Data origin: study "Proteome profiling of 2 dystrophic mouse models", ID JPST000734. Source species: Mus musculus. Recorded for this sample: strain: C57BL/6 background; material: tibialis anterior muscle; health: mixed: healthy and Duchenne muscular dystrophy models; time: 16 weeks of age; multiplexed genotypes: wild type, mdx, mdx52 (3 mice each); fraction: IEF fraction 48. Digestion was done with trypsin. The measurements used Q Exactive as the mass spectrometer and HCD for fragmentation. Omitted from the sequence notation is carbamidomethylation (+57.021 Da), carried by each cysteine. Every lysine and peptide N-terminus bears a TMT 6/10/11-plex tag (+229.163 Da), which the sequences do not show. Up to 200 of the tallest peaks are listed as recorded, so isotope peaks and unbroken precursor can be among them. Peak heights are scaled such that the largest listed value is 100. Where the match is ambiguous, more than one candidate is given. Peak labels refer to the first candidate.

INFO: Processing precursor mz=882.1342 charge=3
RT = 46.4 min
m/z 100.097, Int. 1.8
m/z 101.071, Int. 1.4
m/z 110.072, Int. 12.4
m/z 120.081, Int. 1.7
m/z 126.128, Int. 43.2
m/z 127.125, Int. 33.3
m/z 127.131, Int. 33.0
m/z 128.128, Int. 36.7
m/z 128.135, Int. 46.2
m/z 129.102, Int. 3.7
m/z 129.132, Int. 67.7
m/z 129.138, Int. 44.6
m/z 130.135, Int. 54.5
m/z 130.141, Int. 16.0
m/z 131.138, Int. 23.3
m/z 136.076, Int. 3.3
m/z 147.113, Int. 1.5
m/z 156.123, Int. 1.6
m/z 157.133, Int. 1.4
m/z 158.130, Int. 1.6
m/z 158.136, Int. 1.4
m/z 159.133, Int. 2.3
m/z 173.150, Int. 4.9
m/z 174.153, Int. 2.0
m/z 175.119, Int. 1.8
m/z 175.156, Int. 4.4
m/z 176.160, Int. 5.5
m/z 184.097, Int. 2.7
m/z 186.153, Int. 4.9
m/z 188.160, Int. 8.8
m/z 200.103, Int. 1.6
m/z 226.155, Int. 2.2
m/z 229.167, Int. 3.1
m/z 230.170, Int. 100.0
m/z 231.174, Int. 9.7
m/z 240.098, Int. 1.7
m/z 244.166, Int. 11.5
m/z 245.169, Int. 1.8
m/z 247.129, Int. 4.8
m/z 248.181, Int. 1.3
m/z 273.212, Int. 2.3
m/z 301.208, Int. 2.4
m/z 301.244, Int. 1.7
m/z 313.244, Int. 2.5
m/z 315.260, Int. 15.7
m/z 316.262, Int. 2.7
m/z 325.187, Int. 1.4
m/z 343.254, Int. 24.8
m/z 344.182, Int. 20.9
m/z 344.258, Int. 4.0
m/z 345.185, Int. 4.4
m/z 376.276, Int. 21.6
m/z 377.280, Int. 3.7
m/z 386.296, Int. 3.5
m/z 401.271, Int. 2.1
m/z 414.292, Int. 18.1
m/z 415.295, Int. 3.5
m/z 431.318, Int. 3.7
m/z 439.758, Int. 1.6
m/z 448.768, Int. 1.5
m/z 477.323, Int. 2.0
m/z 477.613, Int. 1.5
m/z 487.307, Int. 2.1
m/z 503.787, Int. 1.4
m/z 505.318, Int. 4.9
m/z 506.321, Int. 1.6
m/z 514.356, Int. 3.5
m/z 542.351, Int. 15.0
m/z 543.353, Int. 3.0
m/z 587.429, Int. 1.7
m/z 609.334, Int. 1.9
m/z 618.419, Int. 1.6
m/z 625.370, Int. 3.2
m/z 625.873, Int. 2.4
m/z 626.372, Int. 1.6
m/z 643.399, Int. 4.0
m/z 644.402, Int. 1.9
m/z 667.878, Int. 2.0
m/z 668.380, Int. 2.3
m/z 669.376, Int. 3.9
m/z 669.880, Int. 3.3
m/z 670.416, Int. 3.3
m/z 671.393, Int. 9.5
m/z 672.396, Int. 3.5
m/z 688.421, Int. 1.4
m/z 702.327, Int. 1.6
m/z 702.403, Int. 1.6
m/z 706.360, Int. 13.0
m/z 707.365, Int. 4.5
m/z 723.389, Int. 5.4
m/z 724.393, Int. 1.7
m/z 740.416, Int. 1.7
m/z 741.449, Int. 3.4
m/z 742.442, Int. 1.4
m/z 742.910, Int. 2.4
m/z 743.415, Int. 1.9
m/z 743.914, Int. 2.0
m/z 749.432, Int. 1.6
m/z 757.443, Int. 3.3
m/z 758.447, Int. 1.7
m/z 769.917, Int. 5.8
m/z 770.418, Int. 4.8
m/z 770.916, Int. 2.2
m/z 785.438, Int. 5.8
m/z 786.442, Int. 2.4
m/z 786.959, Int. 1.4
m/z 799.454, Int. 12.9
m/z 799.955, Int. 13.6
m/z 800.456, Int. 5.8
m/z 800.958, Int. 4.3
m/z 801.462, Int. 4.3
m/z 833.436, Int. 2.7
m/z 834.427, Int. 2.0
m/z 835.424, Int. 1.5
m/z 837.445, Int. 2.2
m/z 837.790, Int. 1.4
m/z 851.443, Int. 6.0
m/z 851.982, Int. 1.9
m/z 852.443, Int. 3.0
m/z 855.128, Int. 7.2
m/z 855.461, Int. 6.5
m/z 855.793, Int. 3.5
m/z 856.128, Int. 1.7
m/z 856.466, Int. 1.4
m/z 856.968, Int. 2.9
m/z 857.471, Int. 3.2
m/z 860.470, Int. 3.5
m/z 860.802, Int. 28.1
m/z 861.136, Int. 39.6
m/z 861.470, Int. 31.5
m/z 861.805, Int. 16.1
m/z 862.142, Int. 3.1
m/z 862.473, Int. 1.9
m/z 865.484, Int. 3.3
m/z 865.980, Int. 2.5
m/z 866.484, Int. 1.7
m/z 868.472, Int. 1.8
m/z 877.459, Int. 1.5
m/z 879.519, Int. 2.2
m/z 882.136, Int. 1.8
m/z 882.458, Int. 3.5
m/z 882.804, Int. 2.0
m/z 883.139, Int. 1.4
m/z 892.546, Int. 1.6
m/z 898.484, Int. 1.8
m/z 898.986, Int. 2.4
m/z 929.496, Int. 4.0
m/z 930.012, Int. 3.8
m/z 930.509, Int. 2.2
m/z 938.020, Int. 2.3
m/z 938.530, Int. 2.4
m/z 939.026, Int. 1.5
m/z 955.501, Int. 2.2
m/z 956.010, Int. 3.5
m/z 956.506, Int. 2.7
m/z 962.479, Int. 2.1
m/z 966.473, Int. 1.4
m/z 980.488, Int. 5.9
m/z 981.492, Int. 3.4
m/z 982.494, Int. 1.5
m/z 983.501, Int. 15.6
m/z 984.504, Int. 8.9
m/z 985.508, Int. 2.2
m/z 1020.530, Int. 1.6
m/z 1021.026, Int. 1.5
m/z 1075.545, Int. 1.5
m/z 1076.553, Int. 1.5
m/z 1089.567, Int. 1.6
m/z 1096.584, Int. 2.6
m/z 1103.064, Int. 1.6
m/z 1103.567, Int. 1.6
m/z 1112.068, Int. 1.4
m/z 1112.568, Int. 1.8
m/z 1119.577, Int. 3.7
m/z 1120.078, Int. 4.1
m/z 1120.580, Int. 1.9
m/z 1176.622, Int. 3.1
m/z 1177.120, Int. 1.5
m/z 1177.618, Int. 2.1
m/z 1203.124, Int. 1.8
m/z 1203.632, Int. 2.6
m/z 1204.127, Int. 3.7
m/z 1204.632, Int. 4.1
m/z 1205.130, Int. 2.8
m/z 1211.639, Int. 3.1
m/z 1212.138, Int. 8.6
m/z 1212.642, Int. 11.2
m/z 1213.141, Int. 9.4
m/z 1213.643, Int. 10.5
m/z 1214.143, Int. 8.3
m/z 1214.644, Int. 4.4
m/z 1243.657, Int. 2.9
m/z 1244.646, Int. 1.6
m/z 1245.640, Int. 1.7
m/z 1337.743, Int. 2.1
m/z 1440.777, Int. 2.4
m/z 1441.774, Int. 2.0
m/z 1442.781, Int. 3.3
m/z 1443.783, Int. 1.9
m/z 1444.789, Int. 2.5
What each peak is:
* 376.28 = y1 +K
* 505.32 = y2 +E
* 723.39 = y3 +W[+31.9898]
* 851.44 = y4 +Q
* 980.49 = y5 +E
* 1337.74 = y6 +K
* 669.38 = y6++
* 742.91 = y7++ +F
* 799.45 = y8++ +L
* 856.97 = y9++ +D
* 343.25 = b1 +L
* 414.29 = b2 +A
* 542.35 = b3 +Q
* 671.39 = b4 +E
* 785.44 = b5 +N
* 487.31 = y2-H2O
* 706.36 = y3-NH3
* 833.44 = y4-H2O
* 834.43 = y4-NH3
* 962.48 = y5-H2O
* 868.47 = b6-CH4SO
* 983.50 = b7-CH4SO
* 1096.58 = b8-CH4SO
* 1243.66 = b9-CH4SO
* 315.26 = a1
* 386.30 = a2
* 514.36 = a3
* 643.40 = a4
* 757.44 = a5
* 860.80 = parent-CH4SO+++
* 882.14 = parent+++
* 618.42 = internal LFK
* 101.07 = imm(Q)
* 120.08 = imm(F)
* 230.17 = intact tag
* 126.13 = reporter ion
* 127.13 = reporter ion
* 127.13 = reporter ion
* 128.13 = reporter ion
* 128.14 = reporter ion
* 129.13 = reporter ion
* 129.14 = reporter ion
* 130.14 = reporter ion
* 130.14 = reporter ion
* 131.14 = reporter ion
* 231.17 = intact tag 13C
* 316.26 = a1 13C
* 344.26 = b1 13C
* 377.28 = y1 13C
* 415.30 = b2 13C
* 506.32 = y2 13C
* 543.35 = b3 13C
* 644.40 = a4 13C
* 669.88 = y6++ 13C
* 672.40 = b4 13C
* 707.37 = y3-NH3 13C
* 724.39 = y3 13C
* 743.42 = y7++ 13C
* 743.91 = y7++ 13C2
* 758.45 = a5 13C
* 786.44 = b5 13C
* 799.96 = y8++ 13C
* 800.46 = y8++ 13C2
* 800.96 = y8++ 13C3
* 835.42 = y4-NH3 13C
* 852.44 = y4 13C
* 857.47 = y9++ 13C
* 861.14 = parent-CH4SO+++ 13C
* 861.47 = parent-CH4SO+++ 13C2
* 861.81 = parent-CH4SO+++ 13C3
* 981.49 = y5 13C
* 982.49 = y5 13C2
* 984.50 = b7-CH4SO 13C
* 985.51 = b7-CH4SO 13C2
Candidate sequences:
- LAQENM[+15.9949]DLFKEQW[+31.9898]EK (prob. 90%)
Precursor error: -0.6 ppm
Matched intensity: 70%
Backbone bonds with an ion: 14 of 14
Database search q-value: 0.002
Source protein: Catenin alpha-1 (Ctnna1, P26231)
Residues: 479-493